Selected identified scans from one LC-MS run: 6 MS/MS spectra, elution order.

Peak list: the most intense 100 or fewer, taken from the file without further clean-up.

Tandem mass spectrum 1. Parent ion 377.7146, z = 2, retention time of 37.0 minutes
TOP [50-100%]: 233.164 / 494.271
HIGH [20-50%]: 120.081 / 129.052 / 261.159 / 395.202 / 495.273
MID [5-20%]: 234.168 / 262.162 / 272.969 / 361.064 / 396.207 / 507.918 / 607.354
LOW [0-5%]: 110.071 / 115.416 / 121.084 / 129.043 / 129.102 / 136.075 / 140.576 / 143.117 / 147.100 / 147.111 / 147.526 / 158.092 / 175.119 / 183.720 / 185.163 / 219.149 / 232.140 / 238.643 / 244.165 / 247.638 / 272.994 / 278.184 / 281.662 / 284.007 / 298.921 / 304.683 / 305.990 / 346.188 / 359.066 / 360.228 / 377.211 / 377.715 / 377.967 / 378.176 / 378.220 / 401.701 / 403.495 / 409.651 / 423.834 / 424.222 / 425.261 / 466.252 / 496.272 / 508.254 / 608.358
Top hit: FLVYGR
Estimated confidence: probable
Mods: none | Molecular formula: C37H55N9O8 | Backbone bonds with an ion: 5 of 5 | From protein: Proto-oncogene vav (VAV1, P15498) | Protein positions: 277-282
Ions assigned: y4 (494.271), a2 (233.164), immonium F (120.081), y4 M+1 (495.273), y3 (395.202), b2 (261.159), y5 (607.354), a2 M+1 (234.168), y3 M+1 (396.207), b2 M+1 (262.162), y5 M+1 (608.358), y1 (175.119), y2 (232.140), immonium Y (136.075), immonium F M+1 (121.084), b3 (360.228), y4 M+2 (496.272), prec++ (377.715), y4++ (247.638), prec++ M+1 (378.220), y1-NH3 (158.092)

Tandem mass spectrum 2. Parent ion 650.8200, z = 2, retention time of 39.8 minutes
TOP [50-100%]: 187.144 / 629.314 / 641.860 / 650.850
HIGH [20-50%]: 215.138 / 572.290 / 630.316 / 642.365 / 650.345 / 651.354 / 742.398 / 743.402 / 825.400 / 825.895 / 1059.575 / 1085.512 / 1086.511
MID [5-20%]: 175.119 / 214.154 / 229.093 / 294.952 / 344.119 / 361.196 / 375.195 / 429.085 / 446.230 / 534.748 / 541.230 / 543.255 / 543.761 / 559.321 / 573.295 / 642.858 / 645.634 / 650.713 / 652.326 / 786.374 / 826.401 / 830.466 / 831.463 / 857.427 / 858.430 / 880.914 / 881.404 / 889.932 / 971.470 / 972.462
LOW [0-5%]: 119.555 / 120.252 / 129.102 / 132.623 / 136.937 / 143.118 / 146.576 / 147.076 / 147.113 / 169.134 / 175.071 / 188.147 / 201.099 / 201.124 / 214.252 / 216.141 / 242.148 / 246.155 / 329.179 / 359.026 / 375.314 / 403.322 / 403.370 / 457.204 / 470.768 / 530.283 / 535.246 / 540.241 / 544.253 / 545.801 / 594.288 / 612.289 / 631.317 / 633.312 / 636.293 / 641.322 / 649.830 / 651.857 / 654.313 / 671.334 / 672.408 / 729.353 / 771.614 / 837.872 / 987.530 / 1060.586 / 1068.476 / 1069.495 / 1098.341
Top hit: TLNNDLGPNWR isolated at M+1
Estimated confidence: probable
Mods: none | Molecular formula: C56H86N18O18 | Backbone bonds with an ion: 9 of 10 | From protein: Atypical kinase COQ8A, mitochondrial (COQ8A, Q8NI60) | Protein positions: 315-325
Ions assigned: y5 (629.314), a2 (187.144), y9 (1085.512), y6 (742.398), y9 M+1 (1086.511), y4 (572.290), y5 M+1 (630.316), b2 (215.138), y6 M+1 (743.402), b8 (825.400), y7 (857.427), int NND (344.119), y9++ M+1 (543.761), y8 (971.470), b5-NH3 (541.230), y7 M+1 (858.430), y4 M+1 (573.295), y9++ (543.255), y1 (175.119), int NN (229.093), y2 (361.196), y9-NH3++ (534.748), b8 M+1 (826.401), b6 (671.334), y5 M+2 (631.317), b3 (329.179), y9-NH3++ M+1 (535.246), b6-NH3 (654.313), y9-NH3 (1068.476), prec-H2O++ (641.322), b2 M+1 (216.141), b5-H2O (540.241), int LNND (457.204), a2 M+1 (188.147), y5-NH3 (612.289), int NN-CO (201.099)

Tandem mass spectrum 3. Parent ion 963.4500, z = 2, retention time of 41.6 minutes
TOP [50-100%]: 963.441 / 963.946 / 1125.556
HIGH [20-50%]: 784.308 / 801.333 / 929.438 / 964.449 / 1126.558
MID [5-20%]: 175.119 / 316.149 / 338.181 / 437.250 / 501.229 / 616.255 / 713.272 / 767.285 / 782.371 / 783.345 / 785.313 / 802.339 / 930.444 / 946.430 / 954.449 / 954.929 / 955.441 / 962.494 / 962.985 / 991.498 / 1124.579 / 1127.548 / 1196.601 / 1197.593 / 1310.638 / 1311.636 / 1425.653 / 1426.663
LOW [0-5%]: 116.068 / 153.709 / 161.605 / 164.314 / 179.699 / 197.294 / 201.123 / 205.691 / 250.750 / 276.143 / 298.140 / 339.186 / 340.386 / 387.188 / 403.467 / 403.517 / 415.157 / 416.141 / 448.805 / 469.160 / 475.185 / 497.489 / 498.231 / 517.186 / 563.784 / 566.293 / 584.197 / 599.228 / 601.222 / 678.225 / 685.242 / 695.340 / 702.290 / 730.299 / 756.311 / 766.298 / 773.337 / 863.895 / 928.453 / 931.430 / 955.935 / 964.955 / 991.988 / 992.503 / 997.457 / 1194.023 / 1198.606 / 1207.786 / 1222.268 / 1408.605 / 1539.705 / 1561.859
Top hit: VTDANDNAPVFSQ(deam)EVYR
Estimated confidence: probable
Mods: deamidation on Q13 | Molecular formula: C83H124N22O31 | Backbone bonds with an ion: 14 of 16 | From protein: Protocadherin gamma-B1 (PCDHGB1, Q9Y5G3) | Protein positions: 229-245
Ions assigned: y9 (1125.556), prec++ M+1 (963.946), prec++ (963.441), y9 M+1 (1126.558), prec++ M+2 (964.449), b8 (801.333), y7 (929.438), b8-NH3 (784.308), y6 (782.371), prec-NH3++ (954.929), y10 (1196.601), y2 (338.181), b8 M+1 (802.339), y11 (1310.638), b7-NH3 (713.272), y7 M+1 (930.444), b6 (616.255), b8-NH3 M+1 (785.313), y12 (1425.653), y1 (175.119), prec-H2O++ (954.449), y11 M+1 (1311.636), y12 M+1 (1426.663), y3 (437.250), b5 (501.229), b3 (316.149), y5 (695.340), b4 (387.188), y13 (1539.705), b10 (997.457), b7 (730.299), y4 (566.293), b6-NH3 (599.228), prec++ M+3 (964.955), int ANDN (415.157), a8 (773.337), b3-H2O (298.140), int DAND (416.141), b2 (201.123), y2 M+1 (339.186)

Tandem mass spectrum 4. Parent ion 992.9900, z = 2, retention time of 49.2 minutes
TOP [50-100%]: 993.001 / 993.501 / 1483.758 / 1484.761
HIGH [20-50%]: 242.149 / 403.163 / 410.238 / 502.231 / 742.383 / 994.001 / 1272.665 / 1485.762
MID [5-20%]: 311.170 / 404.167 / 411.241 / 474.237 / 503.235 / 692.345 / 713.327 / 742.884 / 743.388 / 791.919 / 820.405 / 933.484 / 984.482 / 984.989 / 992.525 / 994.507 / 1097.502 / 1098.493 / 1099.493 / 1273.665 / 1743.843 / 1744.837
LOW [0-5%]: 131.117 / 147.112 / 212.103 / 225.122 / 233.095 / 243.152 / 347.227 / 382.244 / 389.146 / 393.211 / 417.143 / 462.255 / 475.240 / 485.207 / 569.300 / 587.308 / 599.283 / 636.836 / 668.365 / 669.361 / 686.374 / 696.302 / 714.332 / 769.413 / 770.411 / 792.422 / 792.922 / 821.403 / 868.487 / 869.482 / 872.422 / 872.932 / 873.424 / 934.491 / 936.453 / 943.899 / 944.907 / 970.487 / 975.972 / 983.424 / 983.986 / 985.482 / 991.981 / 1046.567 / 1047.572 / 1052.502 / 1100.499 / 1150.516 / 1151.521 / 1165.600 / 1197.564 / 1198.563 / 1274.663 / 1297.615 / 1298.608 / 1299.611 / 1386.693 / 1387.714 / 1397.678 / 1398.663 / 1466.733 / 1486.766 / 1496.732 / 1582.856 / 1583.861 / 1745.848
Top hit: LQ(deam)C(cam)VPNPELLQTEDSLK
Estimated confidence: probable
Mods: deamidation on Q2 and carbamidomethylation on C3 | Molecular formula: C85H141N21O31S | Backbone bonds with an ion: 12 of 16 | From protein: Protein VAC14 homolog (VAC14, Q08AM6) | Protein positions: 717-733
Ions assigned: y13 (1483.758), prec++ (993.001), y13 M+1 (1484.761), prec++ M+1 (993.501), prec++ M+2 (994.001), b3 (403.163), b4 (502.231), y13 M+2 (1485.762), int LQ (242.149), y11 (1272.665), y13++ (742.383), y13++ M+1 (742.884), y11 M+1 (1273.665), int VPN (311.170), a4 (474.237), prec++ M+3 (994.507), y8 (933.484), b6 (713.327), prec-NH3++ (984.482), y13++ M+2 (743.388), y7 (820.405), b4 M+1 (503.235), prec-NH3++ M+1 (984.989), y14++ (791.919), b3 M+1 (404.167), y6 (692.345), y14++ M+1 (792.422), y12 (1386.693), y11 M+2 (1274.663), prec-NH3++ M+2 (985.482), b2-H2O (225.122), y9 (1046.567), a4 M+1 (475.240), prec-H2O++ (983.986), int PN (212.103), y8 M+1 (934.491), b9 (1052.502), y13 M+3 (1486.766), int Q(deam)C(cam)V (389.146), int LQ M+1 (243.152), y7 M+1 (821.403), y11++ (636.836), y3 (347.227), b5 (599.283), y9 M+1 (1047.572), b6-NH3 (696.302), y13-NH3 (1466.733), y14++ M+2 (792.922), b10 (1165.600), y4 (462.255), b4-NH3 (485.207), y1 (147.112), b6 M+1 (714.332), y16++ (936.453)

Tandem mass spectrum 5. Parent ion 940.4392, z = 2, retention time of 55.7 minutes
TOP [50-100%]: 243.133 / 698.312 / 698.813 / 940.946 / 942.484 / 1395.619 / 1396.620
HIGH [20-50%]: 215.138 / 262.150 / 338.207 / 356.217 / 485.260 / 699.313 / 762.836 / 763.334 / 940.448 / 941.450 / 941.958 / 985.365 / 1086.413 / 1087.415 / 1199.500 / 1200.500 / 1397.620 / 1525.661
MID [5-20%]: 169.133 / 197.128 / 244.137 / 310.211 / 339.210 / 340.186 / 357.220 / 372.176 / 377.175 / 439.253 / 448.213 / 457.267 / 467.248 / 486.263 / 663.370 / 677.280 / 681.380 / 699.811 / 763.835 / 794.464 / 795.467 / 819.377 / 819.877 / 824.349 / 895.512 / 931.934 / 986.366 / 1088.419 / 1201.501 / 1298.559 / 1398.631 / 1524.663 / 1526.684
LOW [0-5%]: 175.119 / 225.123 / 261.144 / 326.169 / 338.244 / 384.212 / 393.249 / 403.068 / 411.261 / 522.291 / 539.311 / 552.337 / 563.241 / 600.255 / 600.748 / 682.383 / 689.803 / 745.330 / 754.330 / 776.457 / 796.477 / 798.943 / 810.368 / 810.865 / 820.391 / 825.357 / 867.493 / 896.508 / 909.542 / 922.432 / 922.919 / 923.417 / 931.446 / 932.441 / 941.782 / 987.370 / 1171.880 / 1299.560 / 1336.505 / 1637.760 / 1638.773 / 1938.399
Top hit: ELIEPVLTC(cam)FN(deam)DADSR
Estimated confidence: confident
Mods: carbamidomethylation on C9 and deamidation on N11 | Molecular formula: C80H126N20O30S | Backbone bonds with an ion: 12 of 15 | From protein: Protein VAC14 homolog (VAC14, Q08AM6) | Protein positions: 93-108
Ions assigned: y12 M+1 (1396.620), y12 (1395.619), y12++ M+1 (698.813), b2 (243.133), y12++ (698.312), y9 (1086.413), b4 (485.260), b3 (356.217), b3-H2O (338.207), y12 M+2 (1397.620), y9 M+1 (1087.415), y8 (985.365), y10 (1199.500), y12++ M+2 (699.313), y10 M+1 (1200.500), y13++ M+1 (763.334), y13++ (762.836), y13 M+1 (1525.661), a2 (215.138), y2 (262.150), y8 M+1 (986.366), int PVL (310.211), y13 (1524.663), b4 M+1 (486.263), b7 (794.464), prec-NH3++ (931.934), b2 M+1 (244.137), y12 M+3 (1398.631), int PV-CO (169.133), a4 (457.267), b6 (681.380), b4-H2O (467.248), y9 M+2 (1088.419), y12++ M+3 (699.811), b7 M+1 (795.467), int PV (197.128), b6-H2O (663.370), y4 (448.213), y10 M+2 (1201.501), y13++ M+2 (763.835), b3 M+1 (357.220), b3-H2O M+1 (339.210), b8 (895.512), int IEPV (439.253), int IEP (340.186), y3 (377.175), y11 (1298.559), y14++ (819.377), b6 M+1 (682.383), y5 (563.241), prec-NH3++ M+1 (932.441), b2-H2O (225.123), b7-H2O (776.457), b8 M+1 (896.508), y11 M+1 (1299.560), y14-NH3++ (810.865), y8 M+2 (987.370), int PVLT (411.261), y12-NH3++ (689.803), y1 (175.119), int EPV (326.169), b7 M+2 (796.477), y14-H2O++ (810.368), y10++ (600.255)

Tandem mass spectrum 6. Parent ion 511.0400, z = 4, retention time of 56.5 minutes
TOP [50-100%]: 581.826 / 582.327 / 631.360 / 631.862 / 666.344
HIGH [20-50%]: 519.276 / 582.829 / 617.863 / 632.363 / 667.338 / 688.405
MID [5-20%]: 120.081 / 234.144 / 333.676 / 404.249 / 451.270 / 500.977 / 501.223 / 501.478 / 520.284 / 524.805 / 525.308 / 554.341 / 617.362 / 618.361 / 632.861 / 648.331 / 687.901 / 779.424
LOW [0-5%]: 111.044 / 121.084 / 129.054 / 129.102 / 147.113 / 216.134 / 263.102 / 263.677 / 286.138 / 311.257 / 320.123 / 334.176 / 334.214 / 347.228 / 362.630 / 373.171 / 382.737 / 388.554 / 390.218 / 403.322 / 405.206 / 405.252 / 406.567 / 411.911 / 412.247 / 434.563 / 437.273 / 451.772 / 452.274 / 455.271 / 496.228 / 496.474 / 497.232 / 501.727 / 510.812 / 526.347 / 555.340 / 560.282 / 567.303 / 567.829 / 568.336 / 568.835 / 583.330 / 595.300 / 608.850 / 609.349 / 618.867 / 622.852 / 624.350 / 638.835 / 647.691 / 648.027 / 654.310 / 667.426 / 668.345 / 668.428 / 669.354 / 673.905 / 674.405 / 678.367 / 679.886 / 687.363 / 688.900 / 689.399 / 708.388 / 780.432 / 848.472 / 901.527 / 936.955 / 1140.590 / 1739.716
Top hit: VARGAVLPHFNVLFDGLSK isolated at M+1
Estimated confidence: probable
Mods: none | Molecular formula: C95H150N26O24 | Backbone bonds with an ion: 15 of 18 | From protein: Protein VAC14 homolog (VAC14, Q08AM6) | Protein positions: 123-141
Ions assigned: b12++ (631.360), b12++ M+1 (631.862), y6 (666.344), b11++ (581.826), b11++ M+1 (582.327), b12++ M+2 (632.363), y5 (519.276), b13++ M+1 (688.405), b11++ M+2 (582.829), b13++ (687.901), immonium F (120.081), y4 (404.249), y2 (234.144), b9++ (451.270), b10++ M+1 (525.308), y7 (779.424), b10++ (524.805), b6 (554.341), y6++ (333.676), b12++ M+3 (632.861), y6-H2O (648.331), y5 M+1 (520.284), b13++ M+2 (688.900), b7 (667.426), y7 M+1 (780.432), b9++ M+1 (451.772), b7 M+1 (668.428), int PHFNV (595.300), y18+++ M+1 (648.027), y12++ (687.363), y4 M+1 (405.252), b13++ M+3 (689.399), int FD (263.102), b11++ M+3 (583.330), int FDG (320.123), y6++ M+1 (334.176), y1 (147.113), b9++ M+2 (452.274), y18+++ (647.691), y1-H2O (129.102), b6 M+1 (555.340), y3 (347.228), immonium F M+1 (121.084), a6 (526.347), y2-H2O (216.134), y7++ (390.218), b5 (455.271), b9 (901.527), int DGLS (373.171), int PHFN (496.228), int DGL (286.138), y11++ (638.835), b12-NH3++ (622.852), b8++ (382.737), b7++ (334.214)

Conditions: Source organism: Homo sapiens. Enzyme: trypsin. Frag. method: HCD.